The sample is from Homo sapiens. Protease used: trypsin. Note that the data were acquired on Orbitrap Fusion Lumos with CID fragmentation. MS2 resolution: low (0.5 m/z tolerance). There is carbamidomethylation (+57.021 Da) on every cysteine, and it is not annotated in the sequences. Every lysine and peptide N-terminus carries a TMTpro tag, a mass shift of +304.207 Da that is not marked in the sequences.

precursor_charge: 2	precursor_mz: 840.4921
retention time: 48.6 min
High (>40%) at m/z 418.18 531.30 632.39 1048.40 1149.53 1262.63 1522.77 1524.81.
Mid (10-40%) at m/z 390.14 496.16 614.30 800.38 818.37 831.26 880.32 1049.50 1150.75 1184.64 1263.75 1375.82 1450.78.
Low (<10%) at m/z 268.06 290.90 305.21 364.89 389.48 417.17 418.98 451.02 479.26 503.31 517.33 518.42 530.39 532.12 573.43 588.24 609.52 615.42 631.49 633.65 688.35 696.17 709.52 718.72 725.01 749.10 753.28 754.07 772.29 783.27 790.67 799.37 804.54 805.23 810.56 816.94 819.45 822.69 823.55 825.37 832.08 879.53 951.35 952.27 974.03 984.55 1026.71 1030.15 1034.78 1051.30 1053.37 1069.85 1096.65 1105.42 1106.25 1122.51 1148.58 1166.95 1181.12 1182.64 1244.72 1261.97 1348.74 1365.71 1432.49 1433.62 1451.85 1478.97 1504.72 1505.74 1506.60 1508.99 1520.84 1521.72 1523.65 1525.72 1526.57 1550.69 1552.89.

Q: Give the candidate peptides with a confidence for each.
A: LITPAPSSLPHSR, 99%

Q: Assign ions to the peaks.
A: 496.16 y(4), 783.27 y(7), 880.32 y(8), 1048.40 y(10), 1149.53 y(11), 1262.63 y(12), 418.18 b(1), 531.30 b(2), 632.39 b(3), 800.38 b(5), 984.55 b(7), 1184.64 b(9), 1505.74 b(12), 614.30 b(3)-H2O, 879.53 b(6)-H2O, 390.14 a(1), 503.31 a(2), 831.26 precursor-H2O++, 418.98 b(1) isotope, 532.12 b(2) isotope, 615.42 b(3)-H2O isotope, 1049.50 y(10) isotope, 1263.75 y(12) isotope, 1506.60 b(12) isotope

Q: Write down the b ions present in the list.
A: b1, b2, b3, b5, b7, b9 and b12.

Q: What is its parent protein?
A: Sorbin and SH3 domain-containing protein 1 (SORBS1, Q9BX66), residues 962 to 974.

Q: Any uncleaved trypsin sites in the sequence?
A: Zero.